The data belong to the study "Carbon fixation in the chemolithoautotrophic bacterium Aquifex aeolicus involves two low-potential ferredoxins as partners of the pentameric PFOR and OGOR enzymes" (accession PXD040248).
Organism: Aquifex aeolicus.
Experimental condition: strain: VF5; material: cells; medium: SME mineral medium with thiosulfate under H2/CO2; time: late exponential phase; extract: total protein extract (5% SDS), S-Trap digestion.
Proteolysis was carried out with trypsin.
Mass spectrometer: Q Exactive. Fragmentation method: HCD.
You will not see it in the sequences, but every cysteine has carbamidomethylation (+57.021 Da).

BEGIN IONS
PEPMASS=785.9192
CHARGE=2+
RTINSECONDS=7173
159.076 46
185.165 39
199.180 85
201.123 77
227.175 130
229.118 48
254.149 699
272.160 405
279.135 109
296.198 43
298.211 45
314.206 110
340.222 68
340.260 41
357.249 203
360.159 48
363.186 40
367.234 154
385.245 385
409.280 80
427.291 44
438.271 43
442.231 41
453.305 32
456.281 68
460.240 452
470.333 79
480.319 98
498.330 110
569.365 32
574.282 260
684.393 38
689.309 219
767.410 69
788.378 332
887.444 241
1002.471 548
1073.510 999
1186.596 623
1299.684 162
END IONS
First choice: ASLLLADVVDNPSEK
Conf.: 0.99
Modified residues: none
Precursor error: -0.7 ppm
Cleavages seen: 11 of 14
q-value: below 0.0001
Source protein: Tetratricopeptide repeat protein (aq_1989, O67796)
Location: 640-654
Organism: Aquifex aeolicus
Precursor neutral mass: 1569.824 Da
Residues the ladder does not order: A1-S2, S13-K15
Ion assignments:
m/z 159.076: b2
m/z 199.180: internal LL-CO
m/z 201.123: internal SL
m/z 227.175: internal LL
m/z 254.149: b3-H2O
m/z 272.160: b3
m/z 296.198: internal SLL-H2O
m/z 298.211: internal LLA
m/z 314.206: internal SLL
m/z 340.260: internal LLL
m/z 357.249: a4
m/z 363.186: y3
m/z 367.234: b4-H2O
m/z 385.245: b4
m/z 427.291: internal SLLL
m/z 442.231: y4-H2O
m/z 460.240: y4
m/z 470.333: a5
m/z 480.319: b5-H2O
m/z 498.330: b5
m/z 569.365: b6
m/z 574.282: y5
m/z 684.393: b7
m/z 689.309: y6
m/z 788.378: y7
m/z 887.444: y8
m/z 1002.471: y9
m/z 1073.510: y10
m/z 1186.596: y11
m/z 1299.684: y12